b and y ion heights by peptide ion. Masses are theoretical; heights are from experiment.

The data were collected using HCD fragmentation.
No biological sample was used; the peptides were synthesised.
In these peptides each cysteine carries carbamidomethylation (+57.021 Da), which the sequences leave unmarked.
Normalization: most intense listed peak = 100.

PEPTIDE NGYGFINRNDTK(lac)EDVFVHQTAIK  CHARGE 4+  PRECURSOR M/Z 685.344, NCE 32
147.11 63 y1
172.07 100 b2
260.20 10 y2
280.67 3 y5++
315.18 1 y8+++
331.23 10 y3
335.14 59 b3
349.20 18 y6++
392.16 4 b4
398.74 11 y7++
432.28 18 y4
472.27 23 y8++
521.81 25 y9++
560.34 21 y5
566.26 1 b14+++
579.32 10 y10++
599.28 1 b15+++
606.31 14 y15+++
643.84 18 y11++
658.34 7 y16+++
696.36 56 y17+++
697.40 38 y6
734.05 34 y18+++
743.90 13 y12++
783.07 22 y19+++
794.42 13 y13++
796.47 29 y7
802.08 71 y20+++
856.43 20 y21+++
875.44 5 y22+++
898.42 3 b15++
908.96 1 y15++
943.54 47 y8
1021.48 1 b17++
1036.50 1 b9
1042.60 3 y9
1044.03 8 y17++
1100.57 1 y18++
1151.52 2 b10
1157.63 14 y10
1286.67 9 y11
1486.79 6 y12
1587.84 1 y13

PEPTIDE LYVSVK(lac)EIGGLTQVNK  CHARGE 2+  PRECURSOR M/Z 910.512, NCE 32
147.11 17 y1
261.16 27 y2
277.15 100 b2
360.22 12 y3
376.22 5 b3
463.26 36 b4
465.27 9 y9++
488.28 22 y4
629.85 4 y11++
702.41 7 y6
730.90 3 b13++
759.44 26 y7
816.46 40 y8
837.46 4 b15++
891.48 3 b7
929.54 31 y9
1004.57 6 b8
1058.58 15 y10
1258.70 10 y11
1357.77 4 y12
1444.80 2 y13
1543.87 6 y14

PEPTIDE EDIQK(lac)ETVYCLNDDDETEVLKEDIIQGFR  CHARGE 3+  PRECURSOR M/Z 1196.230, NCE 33
175.12 33 y1
245.08 64 b2
358.16 30 b3
379.21 42 y3
486.22 18 b4
507.27 35 y4
620.35 42 y5
686.34 19 b5
733.44 75 y6
848.46 48 y7
953.97 13 y16++
977.51 81 y8
1068.51 8 y18++
1105.60 100 y9
1125.05 11 y19++
1218.68 79 y10
1317.75 46 y11
1446.80 41 y12
1547.84 31 y13
1676.89 16 y14
1791.91 9 y15

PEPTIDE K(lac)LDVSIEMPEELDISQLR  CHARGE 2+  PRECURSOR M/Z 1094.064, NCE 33
175.12 50 y1
288.20 12 y2
314.21 49 b2
429.23 100 b3
503.29 19 y4
528.30 14 b4
616.38 37 y5
844.49 8 y7
1199.63 72 y10
1330.67 11 y11
1459.71 10 y12
1659.83 10 y14

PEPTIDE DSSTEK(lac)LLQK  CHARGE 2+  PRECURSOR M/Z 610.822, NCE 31
147.11 100 y1
203.07 43 b2
275.17 31 y2
290.10 3 b3
388.26 41 y3
415.75 2 y6++
466.28 7 y7++
501.34 33 y4
509.79 1 y8++
520.19 1 b5
701.46 58 y5
720.30 8 b6
830.50 59 y6
833.39 2 b7
931.55 50 y7
946.47 6 b8
1018.58 34 y8

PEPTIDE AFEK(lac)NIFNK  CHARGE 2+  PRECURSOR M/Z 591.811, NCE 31
147.11 100 y1
219.11 97 b2
261.16 95 y2
261.16 95 y4++
318.18 1 y5++
331.66 1 b5++
348.16 13 b3
408.22 92 y3
418.24 5 y6++
482.76 6 y7++
521.31 24 y4
548.27 11 b4
556.29 24 y8++
635.35 59 y5
662.31 8 b5
775.40 9 b6
835.47 70 y6
922.47 1 b7
964.51 99 y7
1111.58 4 y8

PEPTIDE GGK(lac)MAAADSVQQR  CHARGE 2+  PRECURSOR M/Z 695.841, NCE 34
115.05 2 b2
175.12 13 y1
303.18 6 y2
315.17 100 b3
330.16 1 b7++
402.20 2 y7++
431.24 11 y3
446.21 5 b4
517.24 6 b5
530.30 5 y4
588.28 3 b6
617.34 43 y5
659.32 2 b7
667.33 1 y12++
732.36 32 y6
774.35 1 b8
803.40 50 y7
874.44 73 y8
945.47 87 y9
1076.52 59 y10